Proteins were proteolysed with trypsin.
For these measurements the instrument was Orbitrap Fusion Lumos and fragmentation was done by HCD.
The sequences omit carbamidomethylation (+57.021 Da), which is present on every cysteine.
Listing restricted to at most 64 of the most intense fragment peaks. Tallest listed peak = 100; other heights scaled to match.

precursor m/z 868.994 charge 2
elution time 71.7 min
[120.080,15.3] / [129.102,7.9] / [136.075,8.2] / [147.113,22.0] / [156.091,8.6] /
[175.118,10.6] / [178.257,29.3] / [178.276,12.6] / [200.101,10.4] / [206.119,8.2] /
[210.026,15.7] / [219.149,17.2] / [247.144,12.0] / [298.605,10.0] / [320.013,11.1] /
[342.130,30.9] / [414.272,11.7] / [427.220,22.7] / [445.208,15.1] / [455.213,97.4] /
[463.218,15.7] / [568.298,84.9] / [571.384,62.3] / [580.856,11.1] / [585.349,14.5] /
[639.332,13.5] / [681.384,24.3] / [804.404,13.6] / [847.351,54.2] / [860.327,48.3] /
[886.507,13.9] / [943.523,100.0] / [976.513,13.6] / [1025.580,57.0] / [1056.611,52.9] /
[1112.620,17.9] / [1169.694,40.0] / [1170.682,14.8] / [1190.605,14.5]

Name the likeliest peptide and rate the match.
[Gln->pyro-Glu]-QTELLLLGTKENPGLK 0.99

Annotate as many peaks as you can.
  129.102 y(1)-H2O
  147.113 y(1)
  342.130 b(3)
  414.272 y(4)
  427.220 a(4)
  455.213 b(4)
  568.298 b(5)
  585.349 y(11)++
  681.384 b(6)
  886.507 y(8)
  943.523 y(9)
  1056.611 y(10)
  1169.694 y(11)

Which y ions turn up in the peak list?
y1, y4, y8, y9, y10 and y11.